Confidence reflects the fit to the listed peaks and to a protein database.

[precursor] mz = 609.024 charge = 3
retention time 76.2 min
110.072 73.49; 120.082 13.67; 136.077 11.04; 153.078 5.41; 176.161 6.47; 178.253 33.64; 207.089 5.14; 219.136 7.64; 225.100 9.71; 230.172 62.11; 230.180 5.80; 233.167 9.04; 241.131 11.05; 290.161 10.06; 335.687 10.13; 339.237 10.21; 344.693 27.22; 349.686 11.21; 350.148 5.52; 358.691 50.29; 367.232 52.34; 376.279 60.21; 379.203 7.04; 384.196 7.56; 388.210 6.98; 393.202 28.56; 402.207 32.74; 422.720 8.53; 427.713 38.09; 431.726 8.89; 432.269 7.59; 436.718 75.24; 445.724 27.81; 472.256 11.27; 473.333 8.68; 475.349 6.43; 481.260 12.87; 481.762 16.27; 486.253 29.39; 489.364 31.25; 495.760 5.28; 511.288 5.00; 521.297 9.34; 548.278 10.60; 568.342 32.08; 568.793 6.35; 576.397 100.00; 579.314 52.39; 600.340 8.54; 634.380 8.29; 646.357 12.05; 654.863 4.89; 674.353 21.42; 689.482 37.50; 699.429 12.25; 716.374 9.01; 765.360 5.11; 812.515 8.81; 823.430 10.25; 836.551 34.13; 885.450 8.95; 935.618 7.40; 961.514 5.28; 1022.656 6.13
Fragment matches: 376.279 y1; 489.364 y2; 576.397 y3; 689.482 y4; 836.551 y5; 935.618 y6; 1022.656 y7; 367.232 b1; 579.314 b3; 290.161 b3²⁺; 716.374 b4; 358.691 b4²⁺; 402.207 b5²⁺; 445.724 b6²⁺; 568.793 b8²⁺; 349.686 b4-H2O²⁺; 393.202 b5-H2O²⁺; 436.718 b6-H2O²⁺; 486.253 b7-H2O²⁺; 339.237 a1; 207.089 HS-H2O internal; 225.100 HS internal; 350.148 PDH internal; 110.072 immonium H; 120.082 immonium F; 230.172 intact tag
Top hit: [TMT6plex]-HPDHSSVFISLK[TMT6plex]
Confidence in the match: 0.99
Chemical formula: C78[13C]8H135N19[15N]2O22; Bonds covered: 10 of 11; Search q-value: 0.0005; From protein: histidine kinase (Dhaf_1240, B8G182); Protein's organism: Desulfitobacterium hafniense; Measured neutral mass: 1824.050 Da

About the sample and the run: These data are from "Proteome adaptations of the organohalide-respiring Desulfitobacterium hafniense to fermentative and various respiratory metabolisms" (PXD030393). The sample was obtained from Desulfitobacterium hafniense DCB-2. The digestion used trypsin. For these measurements the instrument was Orbitrap Fusion Lumos and fragmentation was done by HCD.